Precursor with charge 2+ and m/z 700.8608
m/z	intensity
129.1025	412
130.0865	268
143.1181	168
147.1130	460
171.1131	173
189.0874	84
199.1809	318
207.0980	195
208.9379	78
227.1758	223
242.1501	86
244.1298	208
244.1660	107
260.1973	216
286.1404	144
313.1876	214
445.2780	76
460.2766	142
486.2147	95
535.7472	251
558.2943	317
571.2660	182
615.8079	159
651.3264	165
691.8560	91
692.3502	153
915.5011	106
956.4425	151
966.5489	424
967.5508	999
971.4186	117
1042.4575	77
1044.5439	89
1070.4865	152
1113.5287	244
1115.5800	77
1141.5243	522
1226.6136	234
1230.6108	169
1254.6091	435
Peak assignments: y1 +K = 147.1130, y2 +L = 260.1973, y4 +NA = 445.2780, y8 = 915.5011, y9 +E = 1044.5439, y10 +A = 1115.5800, y10++ = 558.2943, y11 +D = 1230.6108, y11++ = 615.8079, y12++ +A = 651.3264, b2 +VA = 171.1131, b3 +D = 286.1404, b5 +AE = 486.2147, b9 = 956.4425, b10 +N = 1070.4865, b10++ = 535.7472, b11 +A = 1141.5243, b11++ = 571.2660, b12 +L = 1254.6091, y1-H2O = 129.1025, y1-NH3 = 130.0865, a2 = 143.1181, a11 = 1113.5287, a12 = 1226.6136, p-H2O++ = 691.8560, p-NH3++ = 692.3502
First choice: VADAEQRGENALK
Certainty: very strong, 99%
Not ruled out: nothing close
Mods: none
Chemical formula: C57H97N19O22
Theoretical neutral mass: 1399.7056 Da
Mass error: +1.1 ppm
Explained intensity: 63%
Backbone bonds with an ion: 9 of 12
Source protein: Keratin, type II cytoskeletal 4 (KRT4, P19013)
Residues: 383-395
Species: Homo sapiens
Order not shown by the fragments: Q6-E9

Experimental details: The analysed material came from Homo sapiens. Sample conditions: material: stimulated saliva; extract: LysC and trypsin digest; method: nano-LC C18 reversed phase, Q Exactive HF, top12 DDA HCD. Fragmentation | HCD.